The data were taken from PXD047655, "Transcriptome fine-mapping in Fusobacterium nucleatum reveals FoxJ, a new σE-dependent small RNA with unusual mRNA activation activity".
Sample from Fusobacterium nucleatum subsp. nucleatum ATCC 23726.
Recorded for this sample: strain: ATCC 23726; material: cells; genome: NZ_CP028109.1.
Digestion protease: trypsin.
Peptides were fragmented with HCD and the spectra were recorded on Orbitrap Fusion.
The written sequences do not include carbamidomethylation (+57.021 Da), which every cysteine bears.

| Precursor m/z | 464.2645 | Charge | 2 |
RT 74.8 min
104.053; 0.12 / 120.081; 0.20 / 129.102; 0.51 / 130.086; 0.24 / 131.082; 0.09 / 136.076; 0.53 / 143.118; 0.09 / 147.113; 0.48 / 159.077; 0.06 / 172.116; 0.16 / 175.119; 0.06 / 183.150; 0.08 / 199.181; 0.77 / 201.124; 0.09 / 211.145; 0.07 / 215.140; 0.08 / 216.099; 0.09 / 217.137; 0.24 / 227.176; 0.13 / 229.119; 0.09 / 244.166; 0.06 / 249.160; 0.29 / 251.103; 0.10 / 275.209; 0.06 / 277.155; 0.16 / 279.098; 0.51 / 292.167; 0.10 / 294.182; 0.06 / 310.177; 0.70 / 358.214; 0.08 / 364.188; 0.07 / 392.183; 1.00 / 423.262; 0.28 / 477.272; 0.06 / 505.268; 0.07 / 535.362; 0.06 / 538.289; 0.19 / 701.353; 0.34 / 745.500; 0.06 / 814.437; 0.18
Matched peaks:
m/z 147.113: y1 +K
m/z 310.177: y2 +Y
m/z 423.262: y3 +L
m/z 538.289: y4 +D
m/z 701.353: y5 +Y
m/z 814.437: y6 +L
m/z 227.176: b2 +IL
m/z 505.268: b4 +YD
m/z 129.102: y1-H2O
m/z 130.086: y1-NH3
m/z 292.167: y2-H2O
m/z 199.181: a2
m/z 477.272: a4
m/z 201.124: internal DL-CO
m/z 229.119: internal DL
m/z 249.160: internal LY-CO
m/z 251.103: internal YD-CO
m/z 277.155: internal LY
m/z 279.098: internal YD
m/z 392.183: internal LYD
m/z 136.076: imm Y
Peptide: ILYDLYK
How sure: confident, 99%
Modifications: none
Calculated mass: 926.5113 Da
Precursor error: +3.4 ppm
Cleavages seen: 6 of 6
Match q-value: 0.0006
From protein: Pseudaminic acid synthase (pseI, D5RFF8)
Taxon: Fusobacterium nucleatum
Order not fixed by the main ion series: none